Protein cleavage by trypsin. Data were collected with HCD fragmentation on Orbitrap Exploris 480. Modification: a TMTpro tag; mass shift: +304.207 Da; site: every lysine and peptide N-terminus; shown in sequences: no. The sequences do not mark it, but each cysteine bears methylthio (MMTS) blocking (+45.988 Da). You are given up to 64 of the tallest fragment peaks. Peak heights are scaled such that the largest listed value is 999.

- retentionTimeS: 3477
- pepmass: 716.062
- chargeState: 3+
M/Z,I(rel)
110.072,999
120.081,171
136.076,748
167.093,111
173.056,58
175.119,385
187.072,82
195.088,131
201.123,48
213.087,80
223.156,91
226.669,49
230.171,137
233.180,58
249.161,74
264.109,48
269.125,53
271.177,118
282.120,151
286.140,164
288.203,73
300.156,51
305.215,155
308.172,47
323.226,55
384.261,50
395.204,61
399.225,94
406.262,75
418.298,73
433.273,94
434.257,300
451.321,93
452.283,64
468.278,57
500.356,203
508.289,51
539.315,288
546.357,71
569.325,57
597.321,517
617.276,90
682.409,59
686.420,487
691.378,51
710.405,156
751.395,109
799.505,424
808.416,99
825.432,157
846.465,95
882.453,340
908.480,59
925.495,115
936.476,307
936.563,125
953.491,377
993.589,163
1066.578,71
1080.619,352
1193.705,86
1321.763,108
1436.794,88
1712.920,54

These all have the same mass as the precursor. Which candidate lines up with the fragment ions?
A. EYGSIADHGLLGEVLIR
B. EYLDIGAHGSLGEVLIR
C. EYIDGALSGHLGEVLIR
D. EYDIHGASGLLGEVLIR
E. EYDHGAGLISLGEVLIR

Candidate C.

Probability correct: 0.99
Peak assignments: 175.12 = y1; 288.20 = y2; 500.36 = y4; 686.42 = y6; 799.51 = y7; 936.56 = y8; 993.59 = y9; 1080.62 = y10; 1193.71 = y11; 1321.76 = y13; 1436.79 = y14; 1712.92 = y16; 434.26 = b1; 597.32 = b2; 710.41 = b3; 825.43 = b4; 882.45 = b5; 953.49 = b6; 1066.58 = b7; 271.18 = y2-NH3; 384.26 = y3-NH3; 406.26 = a1; 569.33 = a2; 682.41 = a3; 925.50 = a6; 167.09 = int GH-CO; 173.06 = int DG; 187.07 = int GE; 195.09 = int GH; 201.12 = int LS; 264.11 = int SGH-H2O; 282.12 = int SGH; 286.14 = int IDG; 300.16 = int LGE; 308.17 = int GHL; 395.20 = int LSGH; 399.23 = int LGEV; 110.07 = imm H; 136.08 = imm Y; 305.22 = intact tag